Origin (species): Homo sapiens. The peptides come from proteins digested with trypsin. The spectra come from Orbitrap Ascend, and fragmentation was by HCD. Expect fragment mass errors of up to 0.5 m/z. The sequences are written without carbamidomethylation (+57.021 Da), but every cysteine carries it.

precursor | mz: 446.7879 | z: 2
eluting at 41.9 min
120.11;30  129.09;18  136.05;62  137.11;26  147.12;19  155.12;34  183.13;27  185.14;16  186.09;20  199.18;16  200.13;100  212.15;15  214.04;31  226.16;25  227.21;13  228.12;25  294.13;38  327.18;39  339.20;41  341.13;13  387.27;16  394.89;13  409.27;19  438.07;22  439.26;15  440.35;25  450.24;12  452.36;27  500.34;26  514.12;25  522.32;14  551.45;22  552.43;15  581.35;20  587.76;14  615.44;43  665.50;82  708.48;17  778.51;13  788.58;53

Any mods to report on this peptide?
Yes, the peptide has a heavy SILAC label on K8.

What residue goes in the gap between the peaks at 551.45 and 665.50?
Spacing 114.05 -> asparagine (N), residue mass 114.04.

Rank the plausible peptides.
NLNVILAK[+8.0142] (confidence 99%)

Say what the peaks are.
y1 155.12, a2 200.13, y2 226.16, b2 228.12, y3 339.20, precursor-H2O^2 438.07, y4 452.36, y5 551.45, y6 665.50, y7 778.51

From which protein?
Alpha-2-macroglobulin receptor-associated protein (LRPAP1, P30533), residues 114 to 121.

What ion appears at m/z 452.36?
Identity of m/z 452.36: y4 - the last 4 residues (ILAK), charge 1+.

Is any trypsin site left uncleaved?
Zero.